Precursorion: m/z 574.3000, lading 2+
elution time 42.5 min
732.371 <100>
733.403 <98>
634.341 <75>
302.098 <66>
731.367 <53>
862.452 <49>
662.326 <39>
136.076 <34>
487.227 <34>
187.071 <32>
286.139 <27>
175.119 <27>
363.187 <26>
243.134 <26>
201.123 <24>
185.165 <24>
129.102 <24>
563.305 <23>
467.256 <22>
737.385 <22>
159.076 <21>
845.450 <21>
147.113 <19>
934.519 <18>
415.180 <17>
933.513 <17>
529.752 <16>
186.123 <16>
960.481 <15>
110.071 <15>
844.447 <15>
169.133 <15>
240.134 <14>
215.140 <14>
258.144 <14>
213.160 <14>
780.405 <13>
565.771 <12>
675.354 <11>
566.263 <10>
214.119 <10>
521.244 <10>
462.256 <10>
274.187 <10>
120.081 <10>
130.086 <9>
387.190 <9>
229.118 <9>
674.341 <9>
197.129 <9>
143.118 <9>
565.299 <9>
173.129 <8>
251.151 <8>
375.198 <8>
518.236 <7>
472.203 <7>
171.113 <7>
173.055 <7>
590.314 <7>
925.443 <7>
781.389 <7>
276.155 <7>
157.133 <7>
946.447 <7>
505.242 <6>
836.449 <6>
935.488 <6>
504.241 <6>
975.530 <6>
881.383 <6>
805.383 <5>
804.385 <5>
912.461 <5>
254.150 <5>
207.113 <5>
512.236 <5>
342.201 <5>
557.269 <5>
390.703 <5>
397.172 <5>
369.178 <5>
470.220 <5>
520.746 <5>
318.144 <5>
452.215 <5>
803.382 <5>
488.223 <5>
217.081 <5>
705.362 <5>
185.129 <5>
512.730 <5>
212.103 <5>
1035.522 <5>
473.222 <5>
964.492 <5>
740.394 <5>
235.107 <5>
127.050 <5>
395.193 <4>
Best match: GDLEVATVSEK
Certainty: confident
Modified residues: none | Molecular formula: C48H82N12O20 | Error: +7.5 ppm | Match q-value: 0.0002 | Protein match: Restin (Reed-Steinberg cell-expressed intermediate filament-associated protein), isoform CRA_b (Rsn, A6J139) | Protein positions: 452-462 | Protein's organism: Rattus norvegicus
Peaks accounted for:
m/z 129.102: y1-H2O
m/z 130.086: y1-NH3
m/z 147.113: y1
m/z 173.055: b2
m/z 258.144: a3
m/z 276.155: y2
m/z 286.139: b3
m/z 342.201: internal LEV
m/z 363.187: y3
m/z 387.190: a4
m/z 397.172: b4-H2O
m/z 415.180: b4
m/z 462.256: y4
m/z 563.305: y5
m/z 634.341: y6
m/z 733.403: y7
m/z 844.447: y8-H2O
m/z 862.452: y8
m/z 975.530: y9
Likely co-fragmented peptide: DADIGVAEAER (2+), giving y1 175.119, b2 187.071, b3 302.098, y3 375.198, b5 472.203, y4 504.241, y6 674.341, y7 731.367

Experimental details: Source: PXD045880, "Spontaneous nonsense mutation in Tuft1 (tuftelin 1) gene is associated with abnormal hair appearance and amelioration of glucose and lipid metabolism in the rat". Species: Rattus norvegicus. Sample details: strain: BXH6 recombinant inbred; material: liver; genotype: wild type. Digestion enzyme: trypsin. The fragmentation method was HCD, and the measurements were made on Orbitrap Exploris 480.